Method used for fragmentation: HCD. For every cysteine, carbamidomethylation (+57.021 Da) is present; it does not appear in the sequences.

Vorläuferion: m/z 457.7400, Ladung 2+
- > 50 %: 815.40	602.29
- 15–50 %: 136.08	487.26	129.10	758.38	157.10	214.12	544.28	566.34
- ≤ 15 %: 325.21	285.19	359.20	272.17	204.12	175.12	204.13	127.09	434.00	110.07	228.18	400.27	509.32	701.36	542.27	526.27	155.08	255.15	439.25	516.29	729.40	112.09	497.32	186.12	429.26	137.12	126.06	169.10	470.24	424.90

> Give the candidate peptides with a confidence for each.
#1 VGGVDQSPR (confidence 99%)

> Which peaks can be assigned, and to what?
R-NH3 immonium 112.09, a2 129.10, b2 157.10, y1 175.12, a3 186.12, b3 214.12, y2-NH3 255.15, y2 272.17, y3 359.20, y4-NH3 470.24, y4 487.26, y5 602.29, y6 701.36, y7 758.38, y8 815.40

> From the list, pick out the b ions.
b2 and b3.

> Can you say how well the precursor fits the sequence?
The m/z calculates to 457.7381, so the error is +4.0 ppm.